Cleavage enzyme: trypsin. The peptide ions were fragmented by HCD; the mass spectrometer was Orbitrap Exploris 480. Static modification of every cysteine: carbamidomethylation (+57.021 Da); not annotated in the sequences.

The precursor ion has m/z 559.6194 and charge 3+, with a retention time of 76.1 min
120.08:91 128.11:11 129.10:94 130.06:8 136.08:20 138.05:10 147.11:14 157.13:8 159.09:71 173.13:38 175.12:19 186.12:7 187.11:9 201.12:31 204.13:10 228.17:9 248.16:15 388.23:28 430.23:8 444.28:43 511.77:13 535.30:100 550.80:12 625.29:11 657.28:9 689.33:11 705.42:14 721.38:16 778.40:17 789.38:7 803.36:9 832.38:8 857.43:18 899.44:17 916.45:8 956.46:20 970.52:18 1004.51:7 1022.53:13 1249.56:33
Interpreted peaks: 175.12 -> y1 | 388.23 -> y3 | 535.30 -> y4 | 721.38 -> y5 | 778.40 -> y6 | 1249.56 -> y11 | 625.29 -> y11 2+ | 689.33 -> y12 2+ | 201.12 -> b2 | 956.46 -> b10 | 173.13 -> a2 | 228.17 -> internal-VK | 120.08 -> immonium F | 159.09 -> immonium W
Best hit: VTVKPSGDDGWFNVR (firm, 99%)
PTMs: none
Molecular formula: C75H113N21O23
Theoretical neutral mass: 1675.8318 Da
Mass error: +2.7 ppm
Share of listed intensity explained: 55%
Bond coverage: 8 of 14
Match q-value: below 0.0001